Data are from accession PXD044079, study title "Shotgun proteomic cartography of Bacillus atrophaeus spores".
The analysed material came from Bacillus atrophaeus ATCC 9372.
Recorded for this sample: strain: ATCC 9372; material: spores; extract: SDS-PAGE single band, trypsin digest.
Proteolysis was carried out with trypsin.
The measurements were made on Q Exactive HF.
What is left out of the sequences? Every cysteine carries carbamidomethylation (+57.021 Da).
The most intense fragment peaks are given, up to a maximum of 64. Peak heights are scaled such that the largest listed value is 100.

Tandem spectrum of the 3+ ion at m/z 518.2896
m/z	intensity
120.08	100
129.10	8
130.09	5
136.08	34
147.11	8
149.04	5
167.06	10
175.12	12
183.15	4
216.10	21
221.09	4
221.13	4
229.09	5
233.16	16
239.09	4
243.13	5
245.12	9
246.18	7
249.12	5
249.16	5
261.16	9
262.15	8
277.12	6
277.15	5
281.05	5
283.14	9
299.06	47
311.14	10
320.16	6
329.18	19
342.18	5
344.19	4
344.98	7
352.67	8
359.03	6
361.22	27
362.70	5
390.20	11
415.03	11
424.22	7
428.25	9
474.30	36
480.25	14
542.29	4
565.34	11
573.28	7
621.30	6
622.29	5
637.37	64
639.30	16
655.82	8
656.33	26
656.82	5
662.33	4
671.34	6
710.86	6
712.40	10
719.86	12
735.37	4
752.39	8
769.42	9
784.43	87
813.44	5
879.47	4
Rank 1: TNLVNNIFYLVSR
Match probability: 99%
Modifications: none; Formula: C71H113N19O20; Theoretical neutral mass: 1551.8409 Da; Cleavages seen: 11 of 12; Source protein: Spore cortex lytic enzyme (BATR1942_00375, A0ABN3Z4V8); Taxon: Bacillus atrophaeus
Fragment ions: 120.08: immonium F, 136.08: immonium Y, 175.12: y1, 216.10: b2, 229.09: internal NN, 233.16: internal IF-CO, 245.12: y2-NH3, 249.16: internal YL-CO, 261.16: internal IF, 262.15: y2, 277.15: internal YL, 283.14: internal FY-CO, 311.14: internal FY, 329.18: b3, 342.18: internal NNI, 344.19: y3-NH3, 361.22: y3, 424.22: internal IFY, 428.25: b4, 474.30: y4, 542.29: b5, 637.37: y5, 639.30: b6-NH3, 656.33: b6, 752.39: b7-NH3, 769.42: b7, 784.43: y6